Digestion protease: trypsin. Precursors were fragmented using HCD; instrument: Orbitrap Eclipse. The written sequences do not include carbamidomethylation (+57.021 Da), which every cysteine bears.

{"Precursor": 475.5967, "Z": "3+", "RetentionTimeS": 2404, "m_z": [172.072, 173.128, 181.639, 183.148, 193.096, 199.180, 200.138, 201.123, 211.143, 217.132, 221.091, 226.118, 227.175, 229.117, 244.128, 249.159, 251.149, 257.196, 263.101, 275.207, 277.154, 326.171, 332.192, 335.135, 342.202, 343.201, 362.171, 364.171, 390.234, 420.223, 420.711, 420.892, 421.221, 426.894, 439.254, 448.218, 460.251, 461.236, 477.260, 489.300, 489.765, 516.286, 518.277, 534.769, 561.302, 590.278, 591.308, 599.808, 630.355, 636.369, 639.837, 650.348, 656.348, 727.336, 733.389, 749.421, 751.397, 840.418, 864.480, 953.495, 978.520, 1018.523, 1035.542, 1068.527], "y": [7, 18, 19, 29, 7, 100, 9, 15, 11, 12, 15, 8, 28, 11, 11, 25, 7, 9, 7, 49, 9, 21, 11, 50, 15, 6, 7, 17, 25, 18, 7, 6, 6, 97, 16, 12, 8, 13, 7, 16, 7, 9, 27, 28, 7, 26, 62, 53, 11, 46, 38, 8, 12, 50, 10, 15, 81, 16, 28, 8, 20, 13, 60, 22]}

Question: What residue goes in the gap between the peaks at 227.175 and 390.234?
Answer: The match is tyrosine (Y): gap 163.059, residue mass 163.063.

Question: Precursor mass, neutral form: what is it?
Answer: Neutral mass: 1423.768 Da; formula: (m/z − 1.00728) × 3.

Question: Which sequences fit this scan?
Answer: LLYGNIDFVDKK (0.99)

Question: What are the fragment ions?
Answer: 275.207 = y2+; 489.300 = y4+; 636.369 = y5+; 751.397 = y6+; 864.480 = y7+; 978.520 = y8+; 489.765 = y8++; 518.277 = y9++; 599.808 = y10++; 656.348 = y11++; 227.175 = b2+; 390.234 = b3+; 561.302 = b5+; 1035.542 = b9+; 639.837 = b11++; 257.196 = y2-H2O+; 733.389 = y6-H2O+; 1018.523 = b9-NH3+; 199.180 = a2+; 172.072 = internal GN; 193.096 = internal YG-CO; 201.123 = internal ID-CO; 221.091 = internal YG; 229.117 = internal ID; 244.128 = internal DK; 249.159 = internal LY-CO; 263.101 = internal DF; 277.154 = internal LY; 335.135 = internal YGN; 362.171 = internal DFV; 448.218 = internal LYGN
Apparently also in the isolation window: FPLDLIHEEGQK (3+), giving 332.192 = y3+; 461.236 = y4+; 590.278 = y5+; 727.336 = y6+; 840.418 = y7+; 953.495 = y8+; 1068.527 = y9+